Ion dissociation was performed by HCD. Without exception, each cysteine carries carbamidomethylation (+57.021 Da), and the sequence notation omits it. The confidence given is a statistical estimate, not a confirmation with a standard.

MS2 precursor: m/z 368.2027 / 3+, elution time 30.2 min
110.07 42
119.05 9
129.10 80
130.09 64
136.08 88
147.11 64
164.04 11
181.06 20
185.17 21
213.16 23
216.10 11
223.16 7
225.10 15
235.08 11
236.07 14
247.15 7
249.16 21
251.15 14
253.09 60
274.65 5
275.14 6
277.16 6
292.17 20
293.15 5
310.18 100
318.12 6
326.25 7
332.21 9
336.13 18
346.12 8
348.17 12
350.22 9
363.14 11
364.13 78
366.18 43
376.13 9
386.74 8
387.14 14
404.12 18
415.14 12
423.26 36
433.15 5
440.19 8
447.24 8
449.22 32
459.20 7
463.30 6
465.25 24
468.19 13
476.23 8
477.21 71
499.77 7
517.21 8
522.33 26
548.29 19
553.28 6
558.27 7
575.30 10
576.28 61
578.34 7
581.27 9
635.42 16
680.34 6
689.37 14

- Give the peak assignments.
  147.11 [y1+ +K], 310.18 [y2+ +Y], 423.26 [y3+ +I], 522.33 [y4+ +V], 635.42 [y5+ +L], 386.74 [y6++ +H], 216.10 [b2+ +SQ], 468.19 [b4+ +DH], 581.27 [b5+ +L], 680.34 [b6+ +V], 129.10 [y1-H2O+], 130.09 [y1-NH3+], 292.17 [y2-H2O+], 499.77 [y8-NH3++], 440.19 [a4+], 553.28 [a5+], 326.25 [int LVI], 350.22 [int HLV], 366.18 [int DHL], 463.30 [int HLVI], 465.25 [int DHLV], 110.07 [immonium H], 136.08 [immonium Y]

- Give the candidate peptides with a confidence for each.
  {"SQDHLVIYK": 0.99}

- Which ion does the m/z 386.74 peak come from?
  m/z 386.74 is assigned as y6++, that is, the last 6 residues (HLVIYK), charge 2+.

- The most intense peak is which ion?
  The peak at m/z 310.18 is y2+: the last 2 residues (YK), charge 1+.

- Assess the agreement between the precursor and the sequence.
  A theoretical m/z of 368.2012 puts the error at +4.0 ppm.

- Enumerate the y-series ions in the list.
  y1, y2, y3, y4, y5 and y6.